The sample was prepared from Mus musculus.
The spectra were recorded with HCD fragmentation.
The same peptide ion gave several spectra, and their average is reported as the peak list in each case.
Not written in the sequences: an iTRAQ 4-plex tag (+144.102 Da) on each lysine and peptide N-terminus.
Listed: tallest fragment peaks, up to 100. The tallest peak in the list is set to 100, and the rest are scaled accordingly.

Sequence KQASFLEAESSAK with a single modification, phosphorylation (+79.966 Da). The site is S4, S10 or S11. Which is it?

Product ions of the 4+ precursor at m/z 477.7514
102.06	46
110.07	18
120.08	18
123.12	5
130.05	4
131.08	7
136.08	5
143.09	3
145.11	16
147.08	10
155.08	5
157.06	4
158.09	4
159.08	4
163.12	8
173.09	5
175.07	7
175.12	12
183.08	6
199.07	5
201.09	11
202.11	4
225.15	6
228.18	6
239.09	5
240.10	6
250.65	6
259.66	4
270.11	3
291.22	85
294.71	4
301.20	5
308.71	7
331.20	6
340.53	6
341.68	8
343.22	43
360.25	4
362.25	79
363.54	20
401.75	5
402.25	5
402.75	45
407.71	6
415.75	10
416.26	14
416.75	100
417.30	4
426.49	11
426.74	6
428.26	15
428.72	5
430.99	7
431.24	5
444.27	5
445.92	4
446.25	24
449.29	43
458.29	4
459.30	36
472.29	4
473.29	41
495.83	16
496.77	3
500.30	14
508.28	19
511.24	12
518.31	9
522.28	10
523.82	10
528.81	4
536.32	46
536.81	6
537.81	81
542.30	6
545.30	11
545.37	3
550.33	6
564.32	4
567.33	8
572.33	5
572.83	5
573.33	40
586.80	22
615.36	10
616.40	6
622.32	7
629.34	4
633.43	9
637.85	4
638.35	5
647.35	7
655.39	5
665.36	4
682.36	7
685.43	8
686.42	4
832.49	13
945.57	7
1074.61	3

The modification is located at S4, i.e. KQAS[+79.9663]FLEAESSAK. When tested against b6++ at 522.28, y4+ at 536.32 and b7++ at 586.80, the placement at S4 holds and the placement at S10 does not. When tested against y3+ at 449.29, y4+ at 536.32 and b7++ at 586.80, the placement at S4 holds and the placement at S11 does not.

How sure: 0.99
Labelled peaks:
102.06 immonium E
120.08 immonium F
131.08 int(SA-CO)
145.11 cleaved tag
147.08 int(SS-CO)
157.06 int(SS-H2O)
159.08 int(SA)
173.09 int(EA-CO)
175.07 int(SS)
183.08 int(EA-H2O)
201.09 int(EA)
225.15 y3++
259.66 y4-H2O++
291.22 y1+
308.71 b3++
343.22 b4-H3PO4++
362.25 y2+
416.75 b5-H3PO4++
417.30 b1+
449.29 y3+
473.29 b6-H3PO4++
518.31 y4-H2O+
522.28 b6++
536.32 y4+
537.81 b7-H3PO4++
545.37 b2+
573.33 b8-H3PO4++
586.80 b7++
616.40 b3+
622.32 b8++
637.85 b9-H3PO4++
638.35 b9-H3PO4++ M+1
647.35 y5-H2O+
665.36 y5+
685.43 b4-H3PO4+
686.42 b4-H3PO4+ M+1
832.49 b5-H3PO4+
945.57 b6-H3PO4+
1074.61 b7-H3PO4+